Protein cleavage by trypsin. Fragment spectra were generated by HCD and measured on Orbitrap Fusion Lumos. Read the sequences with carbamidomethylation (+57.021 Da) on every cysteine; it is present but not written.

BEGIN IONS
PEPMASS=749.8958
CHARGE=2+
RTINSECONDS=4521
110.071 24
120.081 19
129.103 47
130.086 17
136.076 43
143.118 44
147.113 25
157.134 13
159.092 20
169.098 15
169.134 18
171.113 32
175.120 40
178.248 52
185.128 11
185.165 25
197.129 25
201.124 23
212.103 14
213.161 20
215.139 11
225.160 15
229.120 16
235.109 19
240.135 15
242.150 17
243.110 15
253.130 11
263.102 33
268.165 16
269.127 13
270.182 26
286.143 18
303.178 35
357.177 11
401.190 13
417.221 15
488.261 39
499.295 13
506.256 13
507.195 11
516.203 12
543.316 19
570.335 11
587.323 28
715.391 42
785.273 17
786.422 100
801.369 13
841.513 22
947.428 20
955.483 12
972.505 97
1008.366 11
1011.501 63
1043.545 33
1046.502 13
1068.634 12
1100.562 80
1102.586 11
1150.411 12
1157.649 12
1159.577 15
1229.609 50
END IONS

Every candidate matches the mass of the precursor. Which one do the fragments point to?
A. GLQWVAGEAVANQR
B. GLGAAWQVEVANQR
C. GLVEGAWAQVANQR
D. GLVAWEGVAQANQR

C (GLVEGAWAQVANQR). Tally of matched b and y ions: 6 for A, 6 for B, 13 for C and 8 for D.

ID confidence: 99%
Identified fragments: 143.118 = a2, 159.092 = immonium W, 171.113 = b2, 175.120 = y1, 185.165 = int. LV-28, 201.124 = int. VE-28, 213.161 = int. LV, 229.120 = int. VE, 243.110 = int. NQ, 270.182 = b3, 286.143 = int. VEG, 303.178 = y2, 357.177 = int. VEGA, 417.221 = y3, 488.261 = y4, 587.323 = y5, 715.391 = y6, 786.422 = y7, 955.483 = y8-17, 972.505 = y8, 1043.545 = y9, 1100.562 = y10, 1229.609 = y11